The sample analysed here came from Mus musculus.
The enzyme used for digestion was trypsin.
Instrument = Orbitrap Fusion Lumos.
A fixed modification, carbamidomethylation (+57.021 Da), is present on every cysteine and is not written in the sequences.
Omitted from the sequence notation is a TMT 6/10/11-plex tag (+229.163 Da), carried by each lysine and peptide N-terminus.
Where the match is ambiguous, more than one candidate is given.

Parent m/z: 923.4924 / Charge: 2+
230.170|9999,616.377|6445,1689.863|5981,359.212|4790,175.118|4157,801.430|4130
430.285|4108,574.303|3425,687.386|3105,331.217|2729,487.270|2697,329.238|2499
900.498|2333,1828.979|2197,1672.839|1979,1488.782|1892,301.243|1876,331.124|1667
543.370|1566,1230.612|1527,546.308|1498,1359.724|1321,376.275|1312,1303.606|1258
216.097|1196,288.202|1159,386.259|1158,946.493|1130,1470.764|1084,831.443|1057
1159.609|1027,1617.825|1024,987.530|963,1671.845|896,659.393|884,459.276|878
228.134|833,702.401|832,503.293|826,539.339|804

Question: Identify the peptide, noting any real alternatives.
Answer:
1) EQSLNVSQDLNTIR (almost certain, 99%)

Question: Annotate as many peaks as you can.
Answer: 230.170: cleaved tag, 616.377: y5, 359.212: b1, 175.118: y1, 801.430: b5, 574.303: b3, 687.386: b4, 331.217: a1, 487.270: b2, 900.498: b6, 331.124: SQD internal, 1230.612: b9, 546.308: a3, 1359.724: y12, 216.097: QS internal, 288.202: y2, 946.493: y8, 1470.764: y13-NH3, 1159.609: y10, 987.530: b7, 659.393: a4, 459.276: a2, 228.134: LN internal, 503.293: y4

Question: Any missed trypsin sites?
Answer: No.

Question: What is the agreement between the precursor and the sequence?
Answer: The error is -5.0 ppm relative to the theoretical m/z of 923.4970.